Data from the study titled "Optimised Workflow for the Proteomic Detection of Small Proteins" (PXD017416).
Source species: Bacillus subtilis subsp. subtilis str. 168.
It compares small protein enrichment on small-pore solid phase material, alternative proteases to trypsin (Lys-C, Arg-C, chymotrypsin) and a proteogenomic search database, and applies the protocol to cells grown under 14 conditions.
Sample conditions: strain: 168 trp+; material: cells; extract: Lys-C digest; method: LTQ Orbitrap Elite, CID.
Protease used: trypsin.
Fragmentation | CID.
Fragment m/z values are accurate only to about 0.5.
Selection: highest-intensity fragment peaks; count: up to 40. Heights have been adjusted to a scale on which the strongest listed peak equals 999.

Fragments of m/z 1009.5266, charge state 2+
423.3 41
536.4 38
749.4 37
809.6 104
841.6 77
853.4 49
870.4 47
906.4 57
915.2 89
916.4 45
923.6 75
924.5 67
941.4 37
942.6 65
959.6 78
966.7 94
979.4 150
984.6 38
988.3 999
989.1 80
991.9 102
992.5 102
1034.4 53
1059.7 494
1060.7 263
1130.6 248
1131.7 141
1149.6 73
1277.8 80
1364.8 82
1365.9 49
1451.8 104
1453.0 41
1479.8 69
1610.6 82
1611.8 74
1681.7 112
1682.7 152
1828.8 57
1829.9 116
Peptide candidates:
1. (carb)-MTKYSSFAPVNNVIYIK (confidence 65%)
2. MTK(carb)YSSFAPVNNVIYIK (confidence 15%)
Fragment annotation, taking the likeliest candidate: {"y3": 423.3, "y4": 536.4, "y6": 749.4, "b7-H2O": 870.4, "b8-H2O": 941.4, "b8-NH3": 942.6, "b8": 959.6, "y9": 1059.7, "y9 M+1": 1060.7, "y10": 1130.6, "y10 M+1": 1131.7, "y11": 1277.8, "y12": 1364.8, "y12 M+1": 1365.9, "y13": 1451.8, "y13 M+1": 1453.0}